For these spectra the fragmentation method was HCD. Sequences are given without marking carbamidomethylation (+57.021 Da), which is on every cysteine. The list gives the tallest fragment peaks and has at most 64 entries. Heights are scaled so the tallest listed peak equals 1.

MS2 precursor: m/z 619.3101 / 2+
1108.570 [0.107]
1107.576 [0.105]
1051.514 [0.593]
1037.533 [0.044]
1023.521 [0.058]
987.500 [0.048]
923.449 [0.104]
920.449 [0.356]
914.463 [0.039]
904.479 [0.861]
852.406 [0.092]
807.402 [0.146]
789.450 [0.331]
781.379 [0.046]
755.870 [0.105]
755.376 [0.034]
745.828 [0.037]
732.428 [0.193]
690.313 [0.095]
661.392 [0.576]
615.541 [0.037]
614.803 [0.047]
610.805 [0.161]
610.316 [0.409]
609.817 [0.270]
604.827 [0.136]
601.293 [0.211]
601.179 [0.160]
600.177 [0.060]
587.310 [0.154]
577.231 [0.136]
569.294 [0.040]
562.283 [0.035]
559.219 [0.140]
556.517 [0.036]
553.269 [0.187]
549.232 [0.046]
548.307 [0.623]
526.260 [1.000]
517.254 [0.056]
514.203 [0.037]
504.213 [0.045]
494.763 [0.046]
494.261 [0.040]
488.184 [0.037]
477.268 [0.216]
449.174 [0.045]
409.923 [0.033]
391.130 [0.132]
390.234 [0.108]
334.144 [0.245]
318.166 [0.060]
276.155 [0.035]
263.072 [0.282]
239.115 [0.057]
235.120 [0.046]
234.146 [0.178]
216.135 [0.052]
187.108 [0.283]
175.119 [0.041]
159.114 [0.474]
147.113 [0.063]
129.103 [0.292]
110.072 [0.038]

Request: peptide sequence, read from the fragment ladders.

From precursor m/z 619.3101 and charge 2+, the neutral mass comes to 1236.606 Da.

y series, C-terminal residue first, counted from water plus a proton (19.018):
y1 147.113: +128.095 = K
y2 234.146: +87.033 = S
y(n) 390.234: +156.088 = a gap consistent with R, or G + V
y(n) 477.268: +87.034 = S
y(n) 548.307: +71.039 = A
y(n) 661.392: +113.085 = L/I
y(n) 732.428: +71.036 = A
y(n) 789.450: +57.022 = G
y(n) 904.479: +115.029 = D
y(n) 1051.514: +147.035 = M(+15.99)
Step from the last y ion to MH+: 186.10 = a gap consistent with W, or S + V

b-ion series, N-terminus onward, starting at 1.007 (a proton):
b2 187.108: +186.101 = a gap consistent with S + V
b3 334.144: +147.036 = M(+15.99)
b4 449.174: +115.030 = D
b(n) 577.231: +128.057 = a gap consistent with Q, or A + G
b(n) 690.313: +113.082 = L/I

These steps get as far as <gap 186.101>M[+15.9949]DGALAS<gap 156.088>SK, leaving the gaps open. Read L as L or I.

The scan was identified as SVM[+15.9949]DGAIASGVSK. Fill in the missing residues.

Gap 186.101 -> SV (186.100)
Gap 156.088 -> GV (156.090)
Total: 1236.602 Da calculated, 1236.606 Da from the precursor.

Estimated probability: 99%
Ions assigned: 526.260 = y11^2, 904.479 = y10, 548.307 = y6, 1051.514 = y11, 661.392 = y7, 159.114 = a2, 789.450 = y9, 129.103 = y1-H2O, 187.108 = b2, 263.072 = int. M[+15.9949]D, 334.144 = b3, 477.268 = y5, 732.428 = y8, 234.146 = y2, 587.310 = prec-CH4SO^2, 559.219 = b6-H2O, 577.231 = b6, 391.130 = int. M[+15.9949]DGA, 390.234 = y4, 690.313 = b7, 147.113 = y1, 517.254 = y11-H2O^2, 216.135 = y2-H2O, 494.763 = y11-CH4SO^2 13C, 549.232 = a6, 449.174 = b4, 494.261 = y11-CH4SO^2, 488.184 = b5-H2O